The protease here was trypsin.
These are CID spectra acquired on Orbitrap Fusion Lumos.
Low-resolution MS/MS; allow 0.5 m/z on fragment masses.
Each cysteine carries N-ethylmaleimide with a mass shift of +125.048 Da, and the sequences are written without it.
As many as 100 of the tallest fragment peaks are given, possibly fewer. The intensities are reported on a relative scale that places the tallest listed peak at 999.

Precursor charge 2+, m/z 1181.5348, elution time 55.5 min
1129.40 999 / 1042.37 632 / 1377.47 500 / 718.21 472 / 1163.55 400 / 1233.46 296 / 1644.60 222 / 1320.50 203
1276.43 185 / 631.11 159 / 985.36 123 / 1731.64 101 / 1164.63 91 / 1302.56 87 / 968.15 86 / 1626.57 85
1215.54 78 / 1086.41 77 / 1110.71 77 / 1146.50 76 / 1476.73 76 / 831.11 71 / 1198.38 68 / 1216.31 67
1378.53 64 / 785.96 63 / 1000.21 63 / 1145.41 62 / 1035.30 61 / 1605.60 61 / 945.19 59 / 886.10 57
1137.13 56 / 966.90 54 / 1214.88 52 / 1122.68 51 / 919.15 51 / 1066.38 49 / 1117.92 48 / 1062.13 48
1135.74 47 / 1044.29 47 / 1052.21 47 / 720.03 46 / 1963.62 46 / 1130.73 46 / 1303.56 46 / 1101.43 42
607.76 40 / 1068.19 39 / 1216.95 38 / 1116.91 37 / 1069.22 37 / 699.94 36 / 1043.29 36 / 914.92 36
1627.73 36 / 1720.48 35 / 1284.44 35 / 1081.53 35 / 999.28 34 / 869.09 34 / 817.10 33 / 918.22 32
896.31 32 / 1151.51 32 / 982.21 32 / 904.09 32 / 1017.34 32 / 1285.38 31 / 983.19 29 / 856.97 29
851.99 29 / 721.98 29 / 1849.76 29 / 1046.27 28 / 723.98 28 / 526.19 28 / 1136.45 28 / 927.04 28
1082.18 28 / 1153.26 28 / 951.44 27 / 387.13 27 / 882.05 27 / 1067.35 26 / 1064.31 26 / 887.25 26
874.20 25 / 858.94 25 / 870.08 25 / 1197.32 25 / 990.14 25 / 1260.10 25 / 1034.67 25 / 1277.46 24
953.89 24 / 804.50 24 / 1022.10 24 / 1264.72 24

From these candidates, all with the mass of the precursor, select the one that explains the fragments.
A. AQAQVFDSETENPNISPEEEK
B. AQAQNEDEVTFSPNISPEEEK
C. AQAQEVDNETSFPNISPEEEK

AQAQNEDEVTFSPNISPEEEK (B).

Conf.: confident
Assignments:
- 387.13: y3-H2O
- 631.11: y5
- 718.21: y6
- 869.09: b8-NH3
- 886.10: b8
- 887.25: b8 iso1
- 945.19: y8
- 968.15: b9-NH3
- 985.36: b9
- 1042.37: y9
- 1043.29: y9 iso1
- 1086.41: b10
- 1129.40: y10
- 1215.54: b11-H2O
- 1233.46: b11
- 1276.43: y11
- 1277.46: y11 iso1
- 1302.56: b12-H2O
- 1303.56: b12-H2O iso1
- 1320.50: b12
- 1377.47: y12
- 1378.53: y12 iso1
- 1476.73: y13
- 1605.60: y14
- 1626.57: b15-H2O
- 1644.60: b15
- 1731.64: b16
- 1849.76: y16
- 1963.62: y17